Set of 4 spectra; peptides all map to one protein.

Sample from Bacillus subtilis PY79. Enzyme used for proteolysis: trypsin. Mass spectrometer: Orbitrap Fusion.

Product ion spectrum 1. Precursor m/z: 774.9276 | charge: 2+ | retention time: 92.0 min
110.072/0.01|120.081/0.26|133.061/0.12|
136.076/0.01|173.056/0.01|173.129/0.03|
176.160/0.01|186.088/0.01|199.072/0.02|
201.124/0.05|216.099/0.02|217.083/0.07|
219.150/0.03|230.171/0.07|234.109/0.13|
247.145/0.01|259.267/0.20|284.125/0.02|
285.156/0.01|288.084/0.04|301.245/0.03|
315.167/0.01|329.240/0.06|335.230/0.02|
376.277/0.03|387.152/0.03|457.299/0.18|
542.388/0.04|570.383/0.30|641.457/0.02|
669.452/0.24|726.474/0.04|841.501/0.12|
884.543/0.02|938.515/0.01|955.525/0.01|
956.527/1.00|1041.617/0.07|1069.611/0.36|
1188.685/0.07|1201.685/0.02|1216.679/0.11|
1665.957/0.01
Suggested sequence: (tmt)-VQLVGDDLFVTN - very strong, 99%
Interpreted peaks:
b7: 956.53
b8: 1069.61
b3: 570.38
imm. F: 120.08
b4: 669.45
b2: 457.30
y2: 234.11
b6: 841.50
y1: 133.06
b9: 1216.68
cleaved tag: 230.17
y2-NH3: 217.08
a8: 1041.62
a9: 1188.69
b1: 329.24
internal VT: 201.12
a3: 542.39
internal GDD: 288.08
b5: 726.47
internal FV-CO: 219.15
a1: 301.25
internal VT-CO: 173.13
internal VGDD: 387.15
y2-H2O: 216.10
a4: 641.46
b7-H2O: 938.52
y3-H2O: 315.17
internal FV: 247.15
internal GD: 173.06

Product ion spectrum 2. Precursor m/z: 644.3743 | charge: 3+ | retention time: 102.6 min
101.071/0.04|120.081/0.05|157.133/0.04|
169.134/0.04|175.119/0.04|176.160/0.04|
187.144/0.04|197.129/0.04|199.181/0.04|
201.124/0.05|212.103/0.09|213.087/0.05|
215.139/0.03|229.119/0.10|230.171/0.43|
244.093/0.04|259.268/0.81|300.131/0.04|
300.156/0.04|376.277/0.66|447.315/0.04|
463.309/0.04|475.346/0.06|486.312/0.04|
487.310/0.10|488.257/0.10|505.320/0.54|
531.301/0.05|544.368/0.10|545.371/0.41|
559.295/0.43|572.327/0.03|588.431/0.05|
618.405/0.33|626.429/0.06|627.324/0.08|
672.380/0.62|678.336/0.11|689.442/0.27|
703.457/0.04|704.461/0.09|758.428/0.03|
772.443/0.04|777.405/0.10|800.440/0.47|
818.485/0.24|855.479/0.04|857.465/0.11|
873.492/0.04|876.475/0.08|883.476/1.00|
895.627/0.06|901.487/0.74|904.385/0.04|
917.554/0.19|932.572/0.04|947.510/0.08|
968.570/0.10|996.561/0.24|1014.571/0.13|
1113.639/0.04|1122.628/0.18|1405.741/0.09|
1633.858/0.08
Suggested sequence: (tmt)-EEALQTIVEAIEK(tmt) - very strong, 99%
Interpreted peaks:
b6-H2O: 883.48
b6: 901.49
y1: 376.28
b4: 672.38
y2: 505.32
b5: 800.44
b3: 559.30
cleaved tag: 230.17
y3: 618.41
y4: 689.44
y5: 818.49
b7-H2O: 996.56
y6: 917.55
b7: 1014.57
y2-H2O: 487.31
internal VE: 229.12
b2: 488.26
internal VE-CO: 201.12
a3: 531.30
imm. Q: 101.07
a6: 873.49
a5: 772.44
internal VEA: 300.16
internal TI-CO: 187.14
internal TI-H2O: 197.13
b8: 1113.64
internal TI: 215.14

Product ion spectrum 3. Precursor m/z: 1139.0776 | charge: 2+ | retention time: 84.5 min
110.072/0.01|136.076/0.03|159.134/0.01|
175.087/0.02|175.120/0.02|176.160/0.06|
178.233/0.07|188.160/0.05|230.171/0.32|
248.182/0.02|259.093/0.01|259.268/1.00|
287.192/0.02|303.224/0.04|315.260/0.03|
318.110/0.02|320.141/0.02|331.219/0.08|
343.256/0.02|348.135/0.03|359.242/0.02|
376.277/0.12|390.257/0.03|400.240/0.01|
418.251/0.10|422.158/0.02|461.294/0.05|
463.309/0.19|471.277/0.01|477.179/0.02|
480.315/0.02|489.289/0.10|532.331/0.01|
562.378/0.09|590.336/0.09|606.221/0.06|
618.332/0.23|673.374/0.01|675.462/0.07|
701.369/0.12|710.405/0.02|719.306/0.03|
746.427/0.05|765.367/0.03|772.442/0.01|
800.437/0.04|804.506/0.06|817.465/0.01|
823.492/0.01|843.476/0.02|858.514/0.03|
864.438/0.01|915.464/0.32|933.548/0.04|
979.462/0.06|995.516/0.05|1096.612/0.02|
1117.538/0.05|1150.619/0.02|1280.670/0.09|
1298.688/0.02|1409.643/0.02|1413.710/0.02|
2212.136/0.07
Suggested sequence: (tmt)-TSAEM(ox)VDW(ox)YEELVSK(tmt) - strong, 90%
Interpreted peaks:
cleaved tag: 230.17
b7-CH4SO: 915.46
b4: 618.33
y2: 463.31
b5-CH4SO: 701.37
y1: 376.28
b2: 418.25
b3: 489.29
y8-H2O: 1280.67
y3: 562.38
a4: 590.34
b1: 331.22
y4: 675.46
b7: 979.46
y5: 804.51
a3: 461.29
b8-CH4SO: 1117.54
b6-CH4SO: 800.44
a1: 303.22
y6: 933.55
a2: 390.26
b5: 765.37
imm. Y: 136.08
y8: 1298.69
y7: 1096.61
b10-CH4SO: 1409.64
internal YEE: 422.16
y9: 1413.71
b2-H2O: 400.24
b3-H2O: 471.28
b6: 864.44

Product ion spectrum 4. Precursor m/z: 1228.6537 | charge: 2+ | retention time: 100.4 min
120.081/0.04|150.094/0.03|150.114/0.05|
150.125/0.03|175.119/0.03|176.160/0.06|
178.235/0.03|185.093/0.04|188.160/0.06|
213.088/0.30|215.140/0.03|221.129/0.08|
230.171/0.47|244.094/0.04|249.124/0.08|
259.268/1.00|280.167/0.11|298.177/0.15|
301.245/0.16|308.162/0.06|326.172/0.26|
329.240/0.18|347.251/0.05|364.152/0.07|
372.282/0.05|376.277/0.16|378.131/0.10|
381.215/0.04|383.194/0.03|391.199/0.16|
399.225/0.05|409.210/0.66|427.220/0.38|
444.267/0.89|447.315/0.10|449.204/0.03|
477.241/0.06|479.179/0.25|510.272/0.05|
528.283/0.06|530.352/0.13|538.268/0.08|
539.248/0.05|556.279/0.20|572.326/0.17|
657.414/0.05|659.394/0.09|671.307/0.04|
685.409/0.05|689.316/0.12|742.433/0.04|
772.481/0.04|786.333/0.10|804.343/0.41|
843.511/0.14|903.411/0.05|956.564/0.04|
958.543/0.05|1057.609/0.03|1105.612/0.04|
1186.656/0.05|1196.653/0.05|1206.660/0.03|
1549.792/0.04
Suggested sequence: (tmt)-VN(deam)QIGTLTETFDAIEM(ox)AK(tmt) - very strong, 99%
Interpreted peaks:
b2: 444.27
cleaved tag: 230.17
b1: 329.24
b3: 572.33
a1: 301.25
y1: 376.28
y6-CH4SO: 843.51
y3-CH4SO: 530.35
y2: 447.32
y4-CH4SO: 659.39
internal TFD: 364.15
a4: 657.41
b9: 1186.66
b4: 685.41
y7-CH4SO: 958.54
precursor-CH4SO^2+: 1196.65
b12: 1549.79
imm. F: 120.08
y5-CH4SO: 772.48
y8-CH4SO: 1105.61
b5: 742.43
b7: 956.56
b8: 1057.61
y9-CH4SO: 1206.66

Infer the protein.
Enolase (eno, P37869).

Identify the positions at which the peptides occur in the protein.
EEALQTIVEAIEK (216-228), TSAEMVDWYEELVSK (266-280), VQLVGDDLFVTN (309-320), VNQIGTLTETFDAIEMAK (340-357).

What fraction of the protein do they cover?
The coverage comes to 58 of 430 residues, or 13%.